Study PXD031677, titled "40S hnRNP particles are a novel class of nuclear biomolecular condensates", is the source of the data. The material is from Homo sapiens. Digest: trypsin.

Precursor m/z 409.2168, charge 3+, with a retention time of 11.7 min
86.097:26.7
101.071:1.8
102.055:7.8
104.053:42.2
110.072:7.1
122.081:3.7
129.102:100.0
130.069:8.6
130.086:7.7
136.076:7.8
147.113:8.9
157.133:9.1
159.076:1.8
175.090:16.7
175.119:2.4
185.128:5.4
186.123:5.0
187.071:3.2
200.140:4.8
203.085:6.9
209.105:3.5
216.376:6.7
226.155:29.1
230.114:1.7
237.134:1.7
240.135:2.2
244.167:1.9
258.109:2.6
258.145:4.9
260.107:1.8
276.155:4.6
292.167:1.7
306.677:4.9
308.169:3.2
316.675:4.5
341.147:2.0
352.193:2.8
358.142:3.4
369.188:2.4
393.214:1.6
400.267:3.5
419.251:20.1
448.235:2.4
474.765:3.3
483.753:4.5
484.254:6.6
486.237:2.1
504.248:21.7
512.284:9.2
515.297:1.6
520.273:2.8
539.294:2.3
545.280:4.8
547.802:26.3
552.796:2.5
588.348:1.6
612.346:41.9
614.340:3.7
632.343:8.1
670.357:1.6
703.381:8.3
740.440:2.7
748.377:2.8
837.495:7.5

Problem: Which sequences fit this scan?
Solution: MAGEPKPDRPK, secure, 99%

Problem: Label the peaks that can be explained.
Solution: 129.102 y1-H2O; 104.053 M immonium; 612.346 y5; 226.155 y2-H2O; 547.802 y10^2; 419.251 y7^2; 175.090 a2; 512.284 y9^2; 147.113 y1; 102.055 E immonium; 130.086 y1-NH3; 837.495 y7; 203.085 b2; 306.677 y5^2; 400.267 y3; 474.765 y8-H2O^2; 740.440 y6; 258.109 internal AGE; 369.188 internal PDR; 539.294 y10-NH3^2; 244.167 y2; 260.107 b3; 515.297 y4